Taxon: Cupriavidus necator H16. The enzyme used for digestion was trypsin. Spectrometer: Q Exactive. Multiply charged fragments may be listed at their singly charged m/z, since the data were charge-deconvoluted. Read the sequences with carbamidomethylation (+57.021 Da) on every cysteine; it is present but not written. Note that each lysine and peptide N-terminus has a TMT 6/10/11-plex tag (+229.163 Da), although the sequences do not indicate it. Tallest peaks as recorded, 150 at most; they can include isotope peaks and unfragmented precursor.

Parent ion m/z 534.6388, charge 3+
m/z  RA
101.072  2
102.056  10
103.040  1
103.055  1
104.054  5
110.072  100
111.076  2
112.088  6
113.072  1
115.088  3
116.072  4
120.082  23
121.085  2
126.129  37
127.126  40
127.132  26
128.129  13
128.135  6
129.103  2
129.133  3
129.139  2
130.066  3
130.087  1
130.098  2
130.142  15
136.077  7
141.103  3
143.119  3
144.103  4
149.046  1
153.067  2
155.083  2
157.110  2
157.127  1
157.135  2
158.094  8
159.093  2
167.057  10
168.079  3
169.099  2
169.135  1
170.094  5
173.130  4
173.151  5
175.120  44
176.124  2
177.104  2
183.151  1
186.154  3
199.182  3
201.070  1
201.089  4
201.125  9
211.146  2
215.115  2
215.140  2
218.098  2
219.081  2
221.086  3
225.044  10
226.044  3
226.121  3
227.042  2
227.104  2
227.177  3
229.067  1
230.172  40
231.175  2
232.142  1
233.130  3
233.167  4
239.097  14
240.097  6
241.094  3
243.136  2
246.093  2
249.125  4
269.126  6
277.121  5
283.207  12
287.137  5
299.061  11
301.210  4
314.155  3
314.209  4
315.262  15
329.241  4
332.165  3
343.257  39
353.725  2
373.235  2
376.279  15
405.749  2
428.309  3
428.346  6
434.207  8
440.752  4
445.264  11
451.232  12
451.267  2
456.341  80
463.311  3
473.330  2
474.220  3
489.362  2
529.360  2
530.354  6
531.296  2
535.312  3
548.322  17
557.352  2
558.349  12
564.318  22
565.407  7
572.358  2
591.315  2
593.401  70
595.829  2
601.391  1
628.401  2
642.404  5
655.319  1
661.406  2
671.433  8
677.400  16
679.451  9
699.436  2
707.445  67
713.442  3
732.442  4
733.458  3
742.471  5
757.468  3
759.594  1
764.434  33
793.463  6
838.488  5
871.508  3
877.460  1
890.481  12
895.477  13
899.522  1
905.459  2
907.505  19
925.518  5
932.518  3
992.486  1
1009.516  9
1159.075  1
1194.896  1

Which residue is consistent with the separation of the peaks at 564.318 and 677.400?
That is a gap of 113.082, so it matches leucine or isoleucine (L/I) (residue mass 113.084).

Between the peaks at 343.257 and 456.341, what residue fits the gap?
The gap comes to 113.084. The residue that fits is leucine or isoleucine (L/I), residue mass 113.084.

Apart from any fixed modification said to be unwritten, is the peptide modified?
None to report.

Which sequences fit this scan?
* ILHNMSLLFER: 99%

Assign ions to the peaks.
  175.120 y(1) +R
  451.232 y(3) +FE
  226.121 y(3)++
  564.318 y(4) +L
  677.400 y(5) +L
  764.434 y(6) +S
  895.477 y(7) +M
  1009.516 y(8) +N
  343.257 b(1) +I
  456.341 b(2) +L
  593.401 b(3) +H
  707.445 b(4) +N
  838.488 b(5) +M
  925.518 b(6) +S
  157.110 y(1)-H2O
  158.094 y(1)-NH3
  287.137 y(2)-NH3
  434.207 y(3)-NH3
  877.460 y(7)-H2O
  992.486 y(8)-NH3
  907.505 b(6)-H2O
  315.262 a(1)
  428.346 a(2)
  565.407 a(3)
  679.451 a(4)
  173.130 internal-SL-CO
  199.182 internal-LL-CO
  201.070 internal-MS-H2O
  201.125 internal-SL
  218.098 internal-NM-CO
  219.081 internal-MS
  227.177 internal-LL
  246.093 internal-NM
  249.125 internal-FE-CO
  277.121 internal-FE
  314.155 internal-MSL-H2O
  314.209 internal-SLL
  332.165 internal-MSL
  102.056 E immonium
  104.054 M immonium
  110.072 H immonium
  112.088 R-NH3 immonium
  120.082 F immonium
  230.172 whole tag
  126.129 reporter
  127.126 reporter
  127.132 reporter
  128.129 reporter
  128.135 reporter
  129.133 reporter
  129.139 reporter
  130.142 reporter
  111.076 H immonium isotope
  121.085 F immonium isotope
  176.124 y(1) isotope
  231.175 whole tag isotope

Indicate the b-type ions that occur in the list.
b1, b2, b3, b4, b5 and b6.

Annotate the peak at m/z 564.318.
Identity of m/z 564.318: y(4) - the last 4 residues (LFER), charge 1+.